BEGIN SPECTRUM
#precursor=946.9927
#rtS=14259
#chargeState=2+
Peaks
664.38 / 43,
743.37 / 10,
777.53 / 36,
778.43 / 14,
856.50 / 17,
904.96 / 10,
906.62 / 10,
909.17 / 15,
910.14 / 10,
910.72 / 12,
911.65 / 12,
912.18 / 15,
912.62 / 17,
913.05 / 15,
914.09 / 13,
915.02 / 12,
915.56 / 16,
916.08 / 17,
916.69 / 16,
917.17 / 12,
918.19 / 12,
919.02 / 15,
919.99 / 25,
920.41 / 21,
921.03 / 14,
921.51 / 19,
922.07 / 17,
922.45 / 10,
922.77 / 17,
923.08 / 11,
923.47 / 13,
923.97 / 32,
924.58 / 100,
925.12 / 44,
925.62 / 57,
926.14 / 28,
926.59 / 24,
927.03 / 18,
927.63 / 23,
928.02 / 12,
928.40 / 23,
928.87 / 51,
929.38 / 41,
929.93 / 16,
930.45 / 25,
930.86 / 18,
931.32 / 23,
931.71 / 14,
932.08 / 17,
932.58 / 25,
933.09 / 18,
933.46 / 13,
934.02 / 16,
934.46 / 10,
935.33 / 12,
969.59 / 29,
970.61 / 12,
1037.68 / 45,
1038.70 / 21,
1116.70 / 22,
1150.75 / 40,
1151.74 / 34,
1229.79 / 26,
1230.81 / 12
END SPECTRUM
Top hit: DVEGQ(+0.98)NVLLFIDNIFR (0.45); or DVEGQN(+0.98)VLLFIDNIFR (0.20)
Measured neutral mass: 1891.971 Da
Peak labels, taking the likeliest candidate: 664.38 y5; 743.37 b7; 777.53 y6; 778.43 y6 isotope; 856.50 b8; 906.62 y7-H2O; 924.58 y7; 969.59 b9; 970.61 b9 isotope; 1037.68 y8; 1038.70 y8 isotope; 1116.70 b10; 1150.75 y9; 1151.74 y9 isotope; 1229.79 b11; 1230.81 b11 isotope

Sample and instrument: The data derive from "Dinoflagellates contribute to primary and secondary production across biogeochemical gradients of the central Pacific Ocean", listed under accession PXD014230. Experimental condition: organism: marine plankton community; material: particulate biomass on filter; setting: 300 m depth; station: 5. Proteolysis was carried out with trypsin. The instrument in this experiment was Orbitrap Fusion. Fragments were measured at unit resolution, so match them within 0.5 m/z.